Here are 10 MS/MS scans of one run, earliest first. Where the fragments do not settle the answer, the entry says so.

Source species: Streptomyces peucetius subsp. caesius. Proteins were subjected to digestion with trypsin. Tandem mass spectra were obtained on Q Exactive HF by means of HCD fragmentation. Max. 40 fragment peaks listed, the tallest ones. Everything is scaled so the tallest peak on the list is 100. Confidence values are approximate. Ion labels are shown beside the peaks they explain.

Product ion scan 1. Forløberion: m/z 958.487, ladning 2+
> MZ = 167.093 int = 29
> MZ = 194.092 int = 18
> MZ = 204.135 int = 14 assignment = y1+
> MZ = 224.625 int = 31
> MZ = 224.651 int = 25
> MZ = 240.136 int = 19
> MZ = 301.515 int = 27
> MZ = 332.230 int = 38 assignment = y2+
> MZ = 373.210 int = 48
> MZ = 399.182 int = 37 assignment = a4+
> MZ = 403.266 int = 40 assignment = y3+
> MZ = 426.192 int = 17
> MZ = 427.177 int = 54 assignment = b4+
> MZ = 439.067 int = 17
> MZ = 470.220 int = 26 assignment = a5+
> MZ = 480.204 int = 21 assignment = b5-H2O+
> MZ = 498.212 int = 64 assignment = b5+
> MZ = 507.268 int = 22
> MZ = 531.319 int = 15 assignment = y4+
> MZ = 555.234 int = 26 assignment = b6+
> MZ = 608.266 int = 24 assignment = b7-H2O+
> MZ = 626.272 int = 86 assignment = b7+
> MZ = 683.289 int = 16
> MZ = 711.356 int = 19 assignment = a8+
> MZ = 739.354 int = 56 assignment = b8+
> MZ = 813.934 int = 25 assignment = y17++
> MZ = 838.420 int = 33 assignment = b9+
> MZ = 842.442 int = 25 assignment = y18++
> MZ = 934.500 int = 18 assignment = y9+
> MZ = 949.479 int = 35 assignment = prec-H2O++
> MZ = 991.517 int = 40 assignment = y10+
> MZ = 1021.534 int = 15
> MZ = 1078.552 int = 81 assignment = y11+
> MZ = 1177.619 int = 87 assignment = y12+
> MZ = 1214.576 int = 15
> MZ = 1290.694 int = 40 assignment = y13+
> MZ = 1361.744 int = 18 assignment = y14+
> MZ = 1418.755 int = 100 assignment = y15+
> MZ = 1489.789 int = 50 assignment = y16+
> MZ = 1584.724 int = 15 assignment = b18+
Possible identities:
1. TMGHAGAIVSGSSGTAQAKK[+57.0215] (tentative, 40%)
2. TMGHAGAIVSGSSGTAQAK[+57.0215]K (doubtful, 30%)
Positional isomers that this scan does not fully resolve.

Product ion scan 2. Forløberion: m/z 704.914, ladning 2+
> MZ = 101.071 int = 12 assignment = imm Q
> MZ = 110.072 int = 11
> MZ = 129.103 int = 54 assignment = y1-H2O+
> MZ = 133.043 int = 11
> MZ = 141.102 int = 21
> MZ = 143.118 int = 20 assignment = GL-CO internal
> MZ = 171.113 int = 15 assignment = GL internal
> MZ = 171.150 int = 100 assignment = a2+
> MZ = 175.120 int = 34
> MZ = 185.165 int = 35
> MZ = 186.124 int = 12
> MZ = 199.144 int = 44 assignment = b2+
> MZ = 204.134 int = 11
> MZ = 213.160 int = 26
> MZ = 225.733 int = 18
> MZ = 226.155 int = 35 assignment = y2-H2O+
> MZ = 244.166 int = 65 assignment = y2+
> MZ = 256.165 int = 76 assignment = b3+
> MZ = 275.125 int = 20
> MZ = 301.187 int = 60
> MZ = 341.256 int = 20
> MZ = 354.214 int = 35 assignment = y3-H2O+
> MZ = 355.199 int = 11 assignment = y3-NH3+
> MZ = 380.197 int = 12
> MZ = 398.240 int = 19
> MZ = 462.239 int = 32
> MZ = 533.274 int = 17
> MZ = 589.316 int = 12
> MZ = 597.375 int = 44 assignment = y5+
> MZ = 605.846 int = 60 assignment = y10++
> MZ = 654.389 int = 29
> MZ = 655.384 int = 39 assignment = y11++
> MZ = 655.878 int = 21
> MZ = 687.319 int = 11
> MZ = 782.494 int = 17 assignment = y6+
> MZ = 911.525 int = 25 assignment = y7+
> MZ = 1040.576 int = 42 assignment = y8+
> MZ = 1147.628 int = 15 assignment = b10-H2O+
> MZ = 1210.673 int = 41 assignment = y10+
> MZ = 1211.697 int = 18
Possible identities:
1. VVGLEEK[+57.0215]PKQPK (tentative, 60%)
2. VVGLEEKPK[+57.0215]QPK (doubtful, 15%)
Positional isomers that this scan does not fully resolve.

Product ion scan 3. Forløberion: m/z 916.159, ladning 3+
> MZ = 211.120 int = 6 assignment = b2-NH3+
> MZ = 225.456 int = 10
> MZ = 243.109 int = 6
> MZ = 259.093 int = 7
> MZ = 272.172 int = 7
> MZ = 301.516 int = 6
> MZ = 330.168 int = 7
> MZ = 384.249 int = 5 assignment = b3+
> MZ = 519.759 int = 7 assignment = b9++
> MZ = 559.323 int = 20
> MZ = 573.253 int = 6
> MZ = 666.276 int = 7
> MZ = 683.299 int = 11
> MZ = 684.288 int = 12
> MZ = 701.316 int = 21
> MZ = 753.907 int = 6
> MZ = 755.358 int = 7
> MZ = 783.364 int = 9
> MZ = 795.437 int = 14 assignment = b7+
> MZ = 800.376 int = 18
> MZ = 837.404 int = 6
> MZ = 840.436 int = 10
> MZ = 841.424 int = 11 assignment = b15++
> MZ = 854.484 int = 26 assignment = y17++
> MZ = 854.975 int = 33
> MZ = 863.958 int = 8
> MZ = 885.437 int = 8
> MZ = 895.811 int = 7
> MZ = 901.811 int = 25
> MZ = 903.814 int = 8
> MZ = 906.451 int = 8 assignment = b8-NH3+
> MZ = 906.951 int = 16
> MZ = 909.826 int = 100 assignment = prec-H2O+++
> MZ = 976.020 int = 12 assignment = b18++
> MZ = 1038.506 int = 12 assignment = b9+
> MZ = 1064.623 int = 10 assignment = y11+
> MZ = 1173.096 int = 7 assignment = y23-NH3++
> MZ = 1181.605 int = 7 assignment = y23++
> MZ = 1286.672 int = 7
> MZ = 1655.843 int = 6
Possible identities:
1. ARRPQGEQDRSSLAEAVVPAQGPVAR with an M+1 precursor (tentative, 60%)

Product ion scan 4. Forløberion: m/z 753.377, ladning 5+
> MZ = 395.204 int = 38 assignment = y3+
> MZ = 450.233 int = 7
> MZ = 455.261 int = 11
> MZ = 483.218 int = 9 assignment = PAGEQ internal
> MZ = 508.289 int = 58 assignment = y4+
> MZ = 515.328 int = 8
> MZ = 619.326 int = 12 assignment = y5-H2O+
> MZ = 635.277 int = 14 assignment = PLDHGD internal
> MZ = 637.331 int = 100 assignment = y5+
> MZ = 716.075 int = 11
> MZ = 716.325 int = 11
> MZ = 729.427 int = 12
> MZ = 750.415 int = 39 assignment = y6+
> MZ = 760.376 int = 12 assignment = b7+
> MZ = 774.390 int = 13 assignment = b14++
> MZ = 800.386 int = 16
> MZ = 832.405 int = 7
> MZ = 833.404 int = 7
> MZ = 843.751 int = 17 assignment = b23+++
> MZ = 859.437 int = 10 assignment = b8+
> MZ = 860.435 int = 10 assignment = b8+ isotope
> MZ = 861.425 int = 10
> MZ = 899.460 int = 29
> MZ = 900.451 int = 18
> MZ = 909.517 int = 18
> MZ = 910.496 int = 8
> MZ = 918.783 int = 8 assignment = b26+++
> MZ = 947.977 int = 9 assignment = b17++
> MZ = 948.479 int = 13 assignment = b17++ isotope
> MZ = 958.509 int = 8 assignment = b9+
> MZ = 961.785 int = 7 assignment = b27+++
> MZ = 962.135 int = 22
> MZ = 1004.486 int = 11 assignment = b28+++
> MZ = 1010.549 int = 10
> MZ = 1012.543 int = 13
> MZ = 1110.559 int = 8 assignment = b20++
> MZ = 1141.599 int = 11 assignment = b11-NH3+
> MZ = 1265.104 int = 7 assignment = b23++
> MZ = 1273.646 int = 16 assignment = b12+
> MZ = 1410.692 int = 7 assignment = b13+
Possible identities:
1. ASYRQPGVVLSDHHFTVPLDHGDPAGEQIELYGR with an M+2 precursor (fairly confident, 85%)
Modifications: none
Share of listed intensity explained: 67%
Residues the ladder does not order: A1-G7, L10-D12, F15-V17, P18-D20, H21-D23, P24-G26, Y32-R34

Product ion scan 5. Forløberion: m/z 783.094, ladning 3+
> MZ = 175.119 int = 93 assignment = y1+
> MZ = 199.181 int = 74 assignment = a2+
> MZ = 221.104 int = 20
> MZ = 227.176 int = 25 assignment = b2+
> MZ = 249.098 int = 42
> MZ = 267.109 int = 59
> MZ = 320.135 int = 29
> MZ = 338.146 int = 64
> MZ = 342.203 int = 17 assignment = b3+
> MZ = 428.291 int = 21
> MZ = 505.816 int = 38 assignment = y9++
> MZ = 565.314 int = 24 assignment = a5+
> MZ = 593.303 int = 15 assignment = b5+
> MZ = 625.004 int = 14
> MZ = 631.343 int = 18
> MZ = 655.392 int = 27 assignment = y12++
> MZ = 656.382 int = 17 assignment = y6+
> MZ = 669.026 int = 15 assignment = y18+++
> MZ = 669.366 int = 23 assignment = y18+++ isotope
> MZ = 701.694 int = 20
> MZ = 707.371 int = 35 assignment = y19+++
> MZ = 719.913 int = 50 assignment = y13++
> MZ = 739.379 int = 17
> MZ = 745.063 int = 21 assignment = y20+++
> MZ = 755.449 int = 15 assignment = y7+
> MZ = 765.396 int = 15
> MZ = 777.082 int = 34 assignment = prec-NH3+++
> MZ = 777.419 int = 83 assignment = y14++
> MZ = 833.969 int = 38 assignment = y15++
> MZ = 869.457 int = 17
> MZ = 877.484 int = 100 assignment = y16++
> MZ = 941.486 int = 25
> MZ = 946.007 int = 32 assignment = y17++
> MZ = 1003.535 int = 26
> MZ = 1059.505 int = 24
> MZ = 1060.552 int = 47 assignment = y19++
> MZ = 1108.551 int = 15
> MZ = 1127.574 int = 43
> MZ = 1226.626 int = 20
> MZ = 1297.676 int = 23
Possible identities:
1. LIDNHSLDEAIDRVVAGPQKR with an M+1 precursor (confident, 99%)
Modifications: none
Share of listed intensity explained: 62%
Residues the ladder does not order: A10-D12, R13-V14, A16-K20

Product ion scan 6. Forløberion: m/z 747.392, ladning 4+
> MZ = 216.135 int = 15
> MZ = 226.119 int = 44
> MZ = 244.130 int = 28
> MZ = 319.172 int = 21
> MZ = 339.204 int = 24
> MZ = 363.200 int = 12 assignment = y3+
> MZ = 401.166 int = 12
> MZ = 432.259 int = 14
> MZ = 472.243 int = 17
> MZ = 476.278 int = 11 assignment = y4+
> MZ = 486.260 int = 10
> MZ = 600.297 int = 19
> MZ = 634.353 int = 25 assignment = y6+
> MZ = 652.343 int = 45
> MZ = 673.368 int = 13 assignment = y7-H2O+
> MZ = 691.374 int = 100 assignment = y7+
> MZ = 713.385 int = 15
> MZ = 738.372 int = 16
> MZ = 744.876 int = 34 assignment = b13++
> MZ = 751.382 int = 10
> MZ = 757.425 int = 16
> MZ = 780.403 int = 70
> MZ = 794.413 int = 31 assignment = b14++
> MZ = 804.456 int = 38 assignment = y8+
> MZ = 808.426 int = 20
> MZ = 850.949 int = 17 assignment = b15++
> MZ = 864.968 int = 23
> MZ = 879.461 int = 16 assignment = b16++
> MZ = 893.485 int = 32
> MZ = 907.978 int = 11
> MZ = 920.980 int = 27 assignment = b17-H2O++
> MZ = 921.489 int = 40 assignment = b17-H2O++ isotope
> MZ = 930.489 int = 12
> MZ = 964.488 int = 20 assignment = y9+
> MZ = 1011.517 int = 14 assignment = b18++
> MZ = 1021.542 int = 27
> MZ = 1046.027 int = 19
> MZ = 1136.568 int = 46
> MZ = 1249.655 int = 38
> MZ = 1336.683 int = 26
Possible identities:
1. VGADRHDRVWPAQVLGTYC[+57.0215]LGGTLTSR with an M+1 precursor (fairly confident, 90%)
Modifications: carbamidomethylation on C19
Share of listed intensity explained: 39%
Residues the ladder does not order: V1-Q13, T17-Y18, G22-T23, T25-R27

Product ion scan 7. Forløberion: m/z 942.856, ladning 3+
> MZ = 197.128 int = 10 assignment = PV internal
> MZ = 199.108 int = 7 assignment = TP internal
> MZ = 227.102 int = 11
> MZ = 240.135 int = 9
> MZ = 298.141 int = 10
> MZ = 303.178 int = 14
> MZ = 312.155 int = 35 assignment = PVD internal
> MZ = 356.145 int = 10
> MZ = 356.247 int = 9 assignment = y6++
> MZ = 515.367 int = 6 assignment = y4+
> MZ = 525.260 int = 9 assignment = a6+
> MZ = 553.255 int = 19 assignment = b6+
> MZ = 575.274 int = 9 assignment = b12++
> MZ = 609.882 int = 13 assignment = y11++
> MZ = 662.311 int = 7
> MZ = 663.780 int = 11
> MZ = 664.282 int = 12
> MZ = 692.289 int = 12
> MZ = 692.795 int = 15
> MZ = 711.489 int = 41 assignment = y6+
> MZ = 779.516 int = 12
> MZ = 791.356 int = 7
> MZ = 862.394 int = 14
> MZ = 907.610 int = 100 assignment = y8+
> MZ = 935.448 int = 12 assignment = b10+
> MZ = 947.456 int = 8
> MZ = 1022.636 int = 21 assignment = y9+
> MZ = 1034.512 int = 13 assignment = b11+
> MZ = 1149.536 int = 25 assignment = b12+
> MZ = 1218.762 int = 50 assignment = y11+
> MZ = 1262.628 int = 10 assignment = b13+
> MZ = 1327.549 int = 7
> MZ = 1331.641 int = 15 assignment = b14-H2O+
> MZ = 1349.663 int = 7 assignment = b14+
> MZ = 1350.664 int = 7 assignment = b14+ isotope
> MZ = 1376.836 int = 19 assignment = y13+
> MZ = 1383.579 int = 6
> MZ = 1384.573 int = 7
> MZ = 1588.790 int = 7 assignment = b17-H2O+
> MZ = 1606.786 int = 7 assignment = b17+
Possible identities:
1. AMAAAHPDGIVDLSVGTPVDPVPVVIRK with an M+2 precursor (fairly confident, 90%)
Modifications: none
Share of listed intensity explained: 72%
Residues the ladder does not order: A1-H6, P7-I10, G16-T17, P18-V19, P21-V22, P23-V24, V25-K28

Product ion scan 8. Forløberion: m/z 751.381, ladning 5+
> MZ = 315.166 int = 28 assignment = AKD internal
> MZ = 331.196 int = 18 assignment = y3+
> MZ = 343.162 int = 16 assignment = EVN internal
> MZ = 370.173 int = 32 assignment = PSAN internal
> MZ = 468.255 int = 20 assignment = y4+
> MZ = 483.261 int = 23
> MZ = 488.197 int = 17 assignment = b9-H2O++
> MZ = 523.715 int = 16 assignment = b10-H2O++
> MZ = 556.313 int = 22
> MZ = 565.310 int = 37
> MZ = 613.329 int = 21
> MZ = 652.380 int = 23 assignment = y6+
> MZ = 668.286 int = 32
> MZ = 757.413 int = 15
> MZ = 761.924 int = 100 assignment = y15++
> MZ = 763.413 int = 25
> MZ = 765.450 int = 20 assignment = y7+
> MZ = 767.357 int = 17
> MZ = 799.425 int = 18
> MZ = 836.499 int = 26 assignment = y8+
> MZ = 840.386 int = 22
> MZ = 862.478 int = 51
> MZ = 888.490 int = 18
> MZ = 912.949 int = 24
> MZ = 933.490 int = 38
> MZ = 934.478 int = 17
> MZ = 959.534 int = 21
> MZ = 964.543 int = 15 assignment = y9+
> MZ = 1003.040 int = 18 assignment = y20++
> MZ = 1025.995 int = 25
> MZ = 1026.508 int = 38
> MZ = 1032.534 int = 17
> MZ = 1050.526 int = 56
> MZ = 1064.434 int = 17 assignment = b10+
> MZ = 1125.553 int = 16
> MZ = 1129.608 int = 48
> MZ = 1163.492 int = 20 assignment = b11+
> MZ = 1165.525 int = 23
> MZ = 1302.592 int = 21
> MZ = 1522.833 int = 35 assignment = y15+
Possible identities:
1. SC[+57.0215]TAKDDNTAVIEVNEPSANLPGGFSLQALAIHSPK with an M+1 precursor (fairly confident, 90%)
Modifications: carbamidomethylation on C2
Share of listed intensity explained: 39%
Residues the ladder does not order: S1-A10, I12-E16, P17-L21, P22-L27, A31-I32, S34-K36

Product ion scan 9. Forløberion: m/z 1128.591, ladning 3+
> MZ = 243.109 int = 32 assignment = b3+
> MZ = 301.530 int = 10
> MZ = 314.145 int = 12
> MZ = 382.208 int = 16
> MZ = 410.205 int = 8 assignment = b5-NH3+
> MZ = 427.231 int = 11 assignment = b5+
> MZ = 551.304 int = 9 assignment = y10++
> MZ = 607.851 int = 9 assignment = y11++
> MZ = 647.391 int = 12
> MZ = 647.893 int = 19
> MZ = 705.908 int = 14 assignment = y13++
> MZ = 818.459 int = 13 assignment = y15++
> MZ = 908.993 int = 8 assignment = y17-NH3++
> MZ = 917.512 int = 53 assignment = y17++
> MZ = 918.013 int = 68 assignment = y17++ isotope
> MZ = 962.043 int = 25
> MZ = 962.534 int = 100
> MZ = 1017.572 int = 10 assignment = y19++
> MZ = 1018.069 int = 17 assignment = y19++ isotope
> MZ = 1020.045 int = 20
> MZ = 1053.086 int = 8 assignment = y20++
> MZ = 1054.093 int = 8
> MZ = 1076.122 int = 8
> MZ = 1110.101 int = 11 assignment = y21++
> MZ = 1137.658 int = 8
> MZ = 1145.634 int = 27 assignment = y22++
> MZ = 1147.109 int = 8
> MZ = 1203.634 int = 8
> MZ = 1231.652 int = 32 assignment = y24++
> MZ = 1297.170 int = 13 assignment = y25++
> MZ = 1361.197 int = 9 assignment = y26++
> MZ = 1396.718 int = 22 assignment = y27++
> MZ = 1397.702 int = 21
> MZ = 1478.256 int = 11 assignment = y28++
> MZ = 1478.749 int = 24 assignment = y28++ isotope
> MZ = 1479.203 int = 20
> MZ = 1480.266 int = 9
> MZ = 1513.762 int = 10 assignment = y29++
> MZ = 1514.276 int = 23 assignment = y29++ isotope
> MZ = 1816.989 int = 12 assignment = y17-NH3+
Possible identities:
1. GGQIAYAQMGDANASIPTPQPVLPRPMFGALGR with an M+2 precursor (fairly confident, 90%)
Modifications: none
Share of listed intensity explained: 60%
Residues the ladder does not order: G1-Q3, G10-D11, S15-I16, P17-T18, P19-Q20, P21-V22, P24-R33

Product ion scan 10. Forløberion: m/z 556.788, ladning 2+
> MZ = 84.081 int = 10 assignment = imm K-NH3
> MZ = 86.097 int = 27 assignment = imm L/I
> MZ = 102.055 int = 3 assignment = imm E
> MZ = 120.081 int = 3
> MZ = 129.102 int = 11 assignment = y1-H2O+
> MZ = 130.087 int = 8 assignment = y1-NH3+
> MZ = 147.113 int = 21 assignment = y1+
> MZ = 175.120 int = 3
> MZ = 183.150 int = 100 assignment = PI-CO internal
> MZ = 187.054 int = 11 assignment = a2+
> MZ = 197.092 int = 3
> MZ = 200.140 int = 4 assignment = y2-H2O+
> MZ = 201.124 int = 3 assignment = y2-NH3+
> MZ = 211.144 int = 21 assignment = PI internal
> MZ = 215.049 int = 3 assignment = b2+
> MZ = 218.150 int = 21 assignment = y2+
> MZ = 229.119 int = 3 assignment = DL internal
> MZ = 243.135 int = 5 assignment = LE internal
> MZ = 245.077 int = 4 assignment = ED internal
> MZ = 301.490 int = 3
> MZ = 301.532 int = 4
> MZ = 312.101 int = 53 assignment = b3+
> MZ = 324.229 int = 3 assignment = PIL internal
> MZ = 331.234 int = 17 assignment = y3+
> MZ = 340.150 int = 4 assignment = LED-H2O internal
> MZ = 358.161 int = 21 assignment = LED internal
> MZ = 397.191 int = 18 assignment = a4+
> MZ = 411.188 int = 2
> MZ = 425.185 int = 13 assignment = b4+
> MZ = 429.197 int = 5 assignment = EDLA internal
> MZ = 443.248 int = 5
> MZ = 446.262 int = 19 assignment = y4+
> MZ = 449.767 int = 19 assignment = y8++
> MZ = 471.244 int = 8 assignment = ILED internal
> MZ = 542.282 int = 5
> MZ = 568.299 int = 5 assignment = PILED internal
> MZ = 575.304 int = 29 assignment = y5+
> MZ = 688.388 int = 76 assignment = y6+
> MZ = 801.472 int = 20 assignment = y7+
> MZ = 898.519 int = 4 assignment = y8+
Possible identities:
1. C[+39.9949]APILEDLAK (leaning, 75%)